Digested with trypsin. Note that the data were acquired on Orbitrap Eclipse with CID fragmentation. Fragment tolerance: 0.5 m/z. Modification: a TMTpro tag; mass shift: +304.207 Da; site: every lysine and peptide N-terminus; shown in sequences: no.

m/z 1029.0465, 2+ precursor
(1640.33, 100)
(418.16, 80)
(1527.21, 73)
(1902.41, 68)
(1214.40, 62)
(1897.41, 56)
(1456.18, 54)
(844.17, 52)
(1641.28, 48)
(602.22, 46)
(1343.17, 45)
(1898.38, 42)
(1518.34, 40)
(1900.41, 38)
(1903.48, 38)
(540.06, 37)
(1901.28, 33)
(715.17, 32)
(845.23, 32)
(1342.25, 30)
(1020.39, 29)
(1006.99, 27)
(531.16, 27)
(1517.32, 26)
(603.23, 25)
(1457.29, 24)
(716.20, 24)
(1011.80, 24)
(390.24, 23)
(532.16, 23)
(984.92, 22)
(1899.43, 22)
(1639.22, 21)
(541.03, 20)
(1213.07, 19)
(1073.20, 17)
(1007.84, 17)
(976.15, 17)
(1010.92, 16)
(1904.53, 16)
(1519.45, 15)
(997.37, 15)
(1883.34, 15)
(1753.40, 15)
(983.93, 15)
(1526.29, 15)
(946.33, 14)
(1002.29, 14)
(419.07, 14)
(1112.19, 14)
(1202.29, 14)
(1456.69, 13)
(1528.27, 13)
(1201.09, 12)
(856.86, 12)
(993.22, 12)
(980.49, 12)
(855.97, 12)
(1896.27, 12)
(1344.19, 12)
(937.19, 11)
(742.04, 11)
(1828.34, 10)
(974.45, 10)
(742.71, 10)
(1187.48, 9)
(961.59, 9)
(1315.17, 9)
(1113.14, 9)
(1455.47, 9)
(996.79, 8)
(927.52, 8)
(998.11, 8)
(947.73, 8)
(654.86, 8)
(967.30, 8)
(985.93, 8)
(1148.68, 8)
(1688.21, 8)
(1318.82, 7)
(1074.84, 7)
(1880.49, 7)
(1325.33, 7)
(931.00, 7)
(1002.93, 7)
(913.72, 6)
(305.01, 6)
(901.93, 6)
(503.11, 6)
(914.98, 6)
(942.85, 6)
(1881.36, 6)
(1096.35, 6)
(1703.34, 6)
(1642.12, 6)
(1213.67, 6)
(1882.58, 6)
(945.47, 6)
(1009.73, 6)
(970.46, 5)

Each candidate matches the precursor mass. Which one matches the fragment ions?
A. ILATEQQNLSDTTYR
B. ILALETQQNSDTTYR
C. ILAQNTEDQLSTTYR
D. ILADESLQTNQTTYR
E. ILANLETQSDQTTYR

ILALETQQNSDTTYR, option B.

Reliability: 99%
Annotated peaks:
* 390.24 = a1
* 418.16 = b1
* 419.07 = b1 13C
* 503.11 = a2
* 531.16 = b2
* 540.06 = y4
* 602.22 = b3
* 654.86 = y5
* 715.17 = b4
* 742.04 = y6
* 844.17 = b5
* 845.23 = b5 13C
* 855.97 = y7
* 927.52 = b6-H2O
* 945.47 = b6
* 967.30 = y8-NH3
* 1112.19 = y9
* 1113.14 = y9 13C
* 1213.07 = y10
* 1325.33 = y11-NH3
* 1342.25 = y11
* 1455.47 = y12
* 1526.29 = y13